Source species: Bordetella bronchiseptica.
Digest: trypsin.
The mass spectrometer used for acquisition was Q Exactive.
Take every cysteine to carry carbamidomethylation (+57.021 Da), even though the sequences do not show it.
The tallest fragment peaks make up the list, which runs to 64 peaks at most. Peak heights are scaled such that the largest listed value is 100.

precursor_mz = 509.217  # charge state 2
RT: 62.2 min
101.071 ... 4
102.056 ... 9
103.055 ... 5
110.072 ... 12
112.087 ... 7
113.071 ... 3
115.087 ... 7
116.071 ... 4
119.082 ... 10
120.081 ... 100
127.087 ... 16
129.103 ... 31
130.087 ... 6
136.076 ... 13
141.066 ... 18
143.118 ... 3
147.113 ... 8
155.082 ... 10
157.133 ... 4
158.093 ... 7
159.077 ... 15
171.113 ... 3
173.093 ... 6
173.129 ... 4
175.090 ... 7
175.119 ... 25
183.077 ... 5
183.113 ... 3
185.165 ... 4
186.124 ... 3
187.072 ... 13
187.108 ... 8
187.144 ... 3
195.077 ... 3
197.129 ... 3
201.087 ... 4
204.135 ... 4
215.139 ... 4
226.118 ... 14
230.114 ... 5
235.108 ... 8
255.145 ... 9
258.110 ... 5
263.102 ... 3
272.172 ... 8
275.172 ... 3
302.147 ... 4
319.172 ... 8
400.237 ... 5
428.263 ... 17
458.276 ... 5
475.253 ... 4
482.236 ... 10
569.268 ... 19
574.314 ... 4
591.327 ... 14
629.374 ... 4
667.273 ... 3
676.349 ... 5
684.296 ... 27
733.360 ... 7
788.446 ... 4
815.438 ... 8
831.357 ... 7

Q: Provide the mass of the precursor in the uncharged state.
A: That works out to 1016.419 Da: (m/z − 1.00728) × 2.

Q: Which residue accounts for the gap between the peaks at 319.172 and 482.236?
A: For a gap of 163.064, the match is tyrosine (Y), with residue mass 163.063.

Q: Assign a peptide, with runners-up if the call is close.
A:
* ADFN(deam)SYGSR - very high

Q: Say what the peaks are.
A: 120.081 = Imm-F, 684.296 = y6, 175.119 = y1, 569.268 = y5, 159.077 = a2, 187.072 = b2, 136.076 = Imm-Y, 482.236 = y4, 235.108 = internal DF-CO, 319.172 = y3, 158.093 = y1-NH3, 831.357 = y7, 112.087 = Imm-R-NH3, 302.147 = y3-NH3, 667.273 = y6-NH3, 263.102 = internal DF

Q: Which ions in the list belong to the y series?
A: y1, y3, y4, y5, y6 and y7.

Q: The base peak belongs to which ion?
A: The m/z 120.081 peak is Imm-F, meaning the immonium ion of phenylalanine.

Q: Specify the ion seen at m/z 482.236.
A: The annotation at m/z 482.236 is y4, which stands for the last 4 residues (YGSR), charge 1+.

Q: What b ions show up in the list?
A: b2.